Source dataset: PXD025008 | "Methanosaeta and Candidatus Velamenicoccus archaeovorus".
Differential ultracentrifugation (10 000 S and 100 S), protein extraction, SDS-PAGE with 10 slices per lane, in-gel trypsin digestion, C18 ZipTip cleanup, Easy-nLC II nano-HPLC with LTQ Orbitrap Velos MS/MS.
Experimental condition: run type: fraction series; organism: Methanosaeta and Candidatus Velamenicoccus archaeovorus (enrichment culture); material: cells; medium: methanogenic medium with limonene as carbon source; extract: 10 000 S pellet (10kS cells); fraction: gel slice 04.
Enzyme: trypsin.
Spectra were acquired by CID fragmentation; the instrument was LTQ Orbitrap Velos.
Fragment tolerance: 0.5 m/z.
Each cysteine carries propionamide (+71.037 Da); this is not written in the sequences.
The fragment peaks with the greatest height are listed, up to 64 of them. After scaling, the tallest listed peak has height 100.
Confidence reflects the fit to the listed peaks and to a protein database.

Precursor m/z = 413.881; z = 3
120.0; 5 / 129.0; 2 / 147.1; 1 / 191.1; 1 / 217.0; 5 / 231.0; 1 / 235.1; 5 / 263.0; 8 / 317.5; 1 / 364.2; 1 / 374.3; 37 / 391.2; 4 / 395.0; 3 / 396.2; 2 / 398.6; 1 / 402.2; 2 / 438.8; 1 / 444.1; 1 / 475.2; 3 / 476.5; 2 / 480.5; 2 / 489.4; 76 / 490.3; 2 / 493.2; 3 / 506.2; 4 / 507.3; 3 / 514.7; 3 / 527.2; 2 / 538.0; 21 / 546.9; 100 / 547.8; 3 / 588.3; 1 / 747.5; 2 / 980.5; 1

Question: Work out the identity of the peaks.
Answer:
- 147.1: y1 +K
- 391.2: y3 +ML
- 506.2: y4 +D
- 747.5: y6 +LK
- 374.3: y6++
- 489.4: y8++ +TE
- 546.9: y9++ +D
- 263.0: b2 +FD
- 493.2: b4 +TE
- 538.0: y9-H2O++
- 475.2: b4-H2O
- 235.1: a2

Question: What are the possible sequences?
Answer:
#1 FDTELKDMLK (99%)

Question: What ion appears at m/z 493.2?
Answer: Ion b4 is the peak at m/z 493.2: the first 4 residues (FDTE), charge 1+.

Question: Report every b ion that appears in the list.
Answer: b2 and b4.